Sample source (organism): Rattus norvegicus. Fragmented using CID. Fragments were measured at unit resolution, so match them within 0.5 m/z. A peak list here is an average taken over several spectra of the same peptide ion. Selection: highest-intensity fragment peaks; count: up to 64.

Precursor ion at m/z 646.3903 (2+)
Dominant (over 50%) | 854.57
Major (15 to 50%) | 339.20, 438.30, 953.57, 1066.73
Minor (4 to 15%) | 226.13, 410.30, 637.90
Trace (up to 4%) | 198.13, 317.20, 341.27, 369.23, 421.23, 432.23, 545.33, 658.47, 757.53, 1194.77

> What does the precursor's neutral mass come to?
Mass (neutral) 1290.766 Da, computed as (m/z − 1.00728) × 2.

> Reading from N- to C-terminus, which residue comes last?
Arginine (R)

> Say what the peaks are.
{"a2": 198.13, "b2": 226.13, "y3": 317.20, "b3": 339.20, "a4": 410.30, "b4-17": 421.23, "y4": 432.23, "b4": 438.30, "y5": 545.33, "y7": 757.53, "y8": 854.57, "y9": 953.57, "y10": 1066.73, "y11": 1194.77}

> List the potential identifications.
- PQLVPVLIDAAR | near certain, 99%

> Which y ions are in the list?
y3, y4, y5, y7, y8, y9, y10 and y11.

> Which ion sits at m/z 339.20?
It is b3 at m/z 339.20: the first 3 residues (PQL), charge 1+.

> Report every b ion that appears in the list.
b2, b3 and b4.

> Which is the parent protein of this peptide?
Sterol-4-alpha-carboxylate 3-dehydrogenase, decarboxylating (Nsdhl, Q5PPL3), residues 198 to 209.